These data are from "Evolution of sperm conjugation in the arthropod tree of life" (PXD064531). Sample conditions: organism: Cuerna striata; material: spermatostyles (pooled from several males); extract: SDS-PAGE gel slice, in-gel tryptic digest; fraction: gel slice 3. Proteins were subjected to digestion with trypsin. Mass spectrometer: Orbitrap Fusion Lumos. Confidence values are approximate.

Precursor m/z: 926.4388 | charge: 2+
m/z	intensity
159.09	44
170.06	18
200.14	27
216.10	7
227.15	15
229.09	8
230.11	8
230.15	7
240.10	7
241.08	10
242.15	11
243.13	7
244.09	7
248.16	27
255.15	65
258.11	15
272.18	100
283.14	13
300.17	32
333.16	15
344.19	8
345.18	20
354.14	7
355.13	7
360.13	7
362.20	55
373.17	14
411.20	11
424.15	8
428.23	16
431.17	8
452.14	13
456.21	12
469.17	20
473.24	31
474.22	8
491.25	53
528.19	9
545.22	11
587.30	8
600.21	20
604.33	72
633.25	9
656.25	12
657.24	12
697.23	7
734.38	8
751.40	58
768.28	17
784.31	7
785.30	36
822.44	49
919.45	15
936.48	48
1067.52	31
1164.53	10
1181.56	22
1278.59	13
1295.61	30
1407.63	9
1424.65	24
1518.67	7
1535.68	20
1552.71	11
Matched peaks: 248.16 = y2 +TK, 362.20 = y3 +N, 491.25 = y4 +E, 604.33 = y5 +L, 751.40 = y6 +F, 822.44 = y7 +A, 936.48 = y8 +N, 1067.52 = y9 +M, 1181.56 = y10 +N, 1295.61 = y11 +N, 1424.65 = y12 +E, 1552.71 = y13 +Q, 300.17 = b2 +WL, 428.23 = b3 +Q, 230.15 = y2-H2O, 344.19 = y3-H2O, 345.18 = y3-NH3, 473.24 = y4-H2O, 474.22 = y4-NH3, 587.30 = y5-NH3, 734.38 = y6-NH3, 919.45 = y8-NH3, 1164.53 = y10-NH3, 1278.59 = y11-NH3, 1407.63 = y12-NH3, 1535.68 = y13-NH3, 411.20 = b3-NH3, 272.18 = a2, 216.10 = int NT, 229.09 = int NN, 230.11 = int QE-CO, 240.10 = int QE-H2O, 242.15 = int LQ, 243.13 = int LE, 244.09 = int EN, 258.11 = int QE, 333.16 = int NAF, 360.13 = int NNM, 431.17 = int NMNA, 159.09 = W immonium
Interpretation: WLQENNMNAFLENTK (confidence 99%)
Precursor mass error: +0.5 ppm; Intensity explained: 71%; Bond coverage: 12 of 14; Source protein: Cytosol aminopeptidase (g.23115, A0A1B6EK62); Position in protein: 262-276; Order not shown by the fragments: W1-L2, T14-K15